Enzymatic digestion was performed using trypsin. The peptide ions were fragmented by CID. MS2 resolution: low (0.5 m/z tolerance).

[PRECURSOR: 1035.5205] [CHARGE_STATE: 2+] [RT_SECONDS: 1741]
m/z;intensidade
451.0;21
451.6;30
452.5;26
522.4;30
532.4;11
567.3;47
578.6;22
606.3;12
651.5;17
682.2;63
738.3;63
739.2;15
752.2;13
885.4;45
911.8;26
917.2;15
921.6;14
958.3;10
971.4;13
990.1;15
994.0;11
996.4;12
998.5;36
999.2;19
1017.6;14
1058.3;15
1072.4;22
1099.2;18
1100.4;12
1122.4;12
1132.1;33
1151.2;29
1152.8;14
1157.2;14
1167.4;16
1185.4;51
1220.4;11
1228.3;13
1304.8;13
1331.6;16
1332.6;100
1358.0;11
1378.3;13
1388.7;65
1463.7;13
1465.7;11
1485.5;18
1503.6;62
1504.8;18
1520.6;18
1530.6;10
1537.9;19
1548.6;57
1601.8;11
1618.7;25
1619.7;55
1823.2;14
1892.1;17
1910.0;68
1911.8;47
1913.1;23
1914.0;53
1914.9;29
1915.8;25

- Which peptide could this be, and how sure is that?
  [iTRAQ8plex]-FDDC[Carbamidomethyl]ETLFSEAK[iTRAQ8plex], probability 0.99

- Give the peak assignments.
  y2: 522.4
y3: 651.5
y4: 738.3
y5: 885.4
y6: 998.5
y9: 1388.7
y10: 1503.6
y11: 1618.7
b2: 567.3
b3: 682.2
b5: 971.4
b6: 1072.4
b7: 1185.4
b8: 1332.6
b10: 1548.6
b11: 1619.7
b7-H2O: 1167.4
b10-H2O: 1530.6
b11-H2O or y11-NH3: 1601.8
y4 isotope: 739.2
y10 isotope: 1504.8